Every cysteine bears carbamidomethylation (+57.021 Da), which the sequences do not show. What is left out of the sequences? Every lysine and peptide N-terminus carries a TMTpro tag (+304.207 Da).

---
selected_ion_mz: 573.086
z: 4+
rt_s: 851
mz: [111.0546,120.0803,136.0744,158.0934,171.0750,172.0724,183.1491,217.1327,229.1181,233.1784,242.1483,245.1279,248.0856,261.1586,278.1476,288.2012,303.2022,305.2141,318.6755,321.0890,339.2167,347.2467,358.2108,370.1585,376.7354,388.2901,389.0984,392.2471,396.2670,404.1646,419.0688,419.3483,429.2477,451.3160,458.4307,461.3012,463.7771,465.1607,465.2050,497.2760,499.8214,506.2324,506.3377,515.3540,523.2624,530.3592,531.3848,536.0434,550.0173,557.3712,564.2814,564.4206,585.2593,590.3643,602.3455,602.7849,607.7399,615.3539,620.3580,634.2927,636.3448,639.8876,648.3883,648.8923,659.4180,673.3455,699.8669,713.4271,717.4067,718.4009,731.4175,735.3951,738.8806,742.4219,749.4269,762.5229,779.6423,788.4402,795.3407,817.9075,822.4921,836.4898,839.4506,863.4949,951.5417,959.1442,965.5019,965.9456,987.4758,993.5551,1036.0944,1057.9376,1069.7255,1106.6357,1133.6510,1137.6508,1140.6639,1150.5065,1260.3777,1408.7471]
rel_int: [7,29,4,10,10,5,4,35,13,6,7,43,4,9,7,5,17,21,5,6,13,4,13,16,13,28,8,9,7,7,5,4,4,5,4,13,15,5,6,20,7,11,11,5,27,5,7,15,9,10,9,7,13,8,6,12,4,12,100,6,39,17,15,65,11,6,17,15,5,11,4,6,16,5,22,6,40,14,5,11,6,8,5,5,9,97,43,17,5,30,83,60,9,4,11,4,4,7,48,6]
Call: SLDPFKPFIIFSNR (prob. 99%)
PTMs: only the fixed ones; Calculated mass: 2288.3178 Da; Share of listed intensity explained: 29%; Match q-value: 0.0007; Protein match: Prolow-density lipoprotein receptor-related protein 1 (LRP1, Q07954); Position in protein: 1263-1276; Protein's organism: Homo sapiens
Marked peaks:
* 120.0803 = F immonium
* 158.0934 = y1-NH3
* 305.2141 = cleaved tag
* 318.6755 = y5++
* 358.2108 = int. PFI
* 392.2471 = b1
* 497.2760 = y8++
* 506.2324 = y4-NH3
* 523.2624 = y4
* 602.3455 = b3-H2O
* 620.3580 = b3
* 636.3448 = y5
* 639.8876 = b6-H2O++
* 648.8923 = b6++
* 713.4271 = y9++
* 717.4067 = b4
* 731.4175 = y6-H2O
* 749.4269 = y6
* 993.5551 = y8

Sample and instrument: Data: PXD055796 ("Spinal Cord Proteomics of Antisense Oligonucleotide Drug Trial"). Species: Homo sapiens. Urea lysis, LysC/trypsin digestion, HLB desalting, TMT labelling with a pooled internal standard per batch, high-pH reversed-phase offline fractionation, nano C18 180-min gradient, data-dependent HCD MS/MS on Orbitrap Astral. The sample: run type: fraction series; material: spinal cord tissue; extract: high-pH reversed-phase peptide fraction; fraction: 57. Enzymatic digestion was performed using trypsin. The mass spectrometer used was Orbitrap Astral, with HCD as the fragmentation method.